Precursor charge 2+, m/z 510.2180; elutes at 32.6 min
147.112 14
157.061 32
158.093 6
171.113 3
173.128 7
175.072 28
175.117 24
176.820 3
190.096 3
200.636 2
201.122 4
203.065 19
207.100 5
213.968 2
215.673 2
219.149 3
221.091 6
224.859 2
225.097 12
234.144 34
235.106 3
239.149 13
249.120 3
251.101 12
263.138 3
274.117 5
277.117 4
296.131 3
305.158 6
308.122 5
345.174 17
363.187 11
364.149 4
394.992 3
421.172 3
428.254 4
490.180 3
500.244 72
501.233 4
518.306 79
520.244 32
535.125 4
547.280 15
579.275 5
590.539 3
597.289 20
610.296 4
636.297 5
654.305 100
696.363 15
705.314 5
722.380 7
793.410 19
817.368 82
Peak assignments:
654.305: y6
817.368: y7
234.144: y2
175.072: a2
597.289: y5
203.065: b2
345.174: y3-H2O
147.112: y1
363.187: y3
221.091: int YG
636.297: y6-H2O
308.122: int YGS
579.275: y5-H2O
364.149: int SFE
277.117: int FE
249.120: int FE-CO
421.172: int GSFE
235.106: int SF
ID: SDYGSFESK (0.99)
Mods: none
Formula: C44H62N10O18
Explained intensity: 46%
Backbone bonds with an ion: 6 of 8

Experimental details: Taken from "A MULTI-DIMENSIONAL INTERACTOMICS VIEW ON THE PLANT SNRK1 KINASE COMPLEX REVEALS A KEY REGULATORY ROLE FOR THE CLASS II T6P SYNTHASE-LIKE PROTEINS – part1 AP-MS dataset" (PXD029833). Sample source (organism): Arabidopsis thaliana. The proteins underwent trypsin digestion.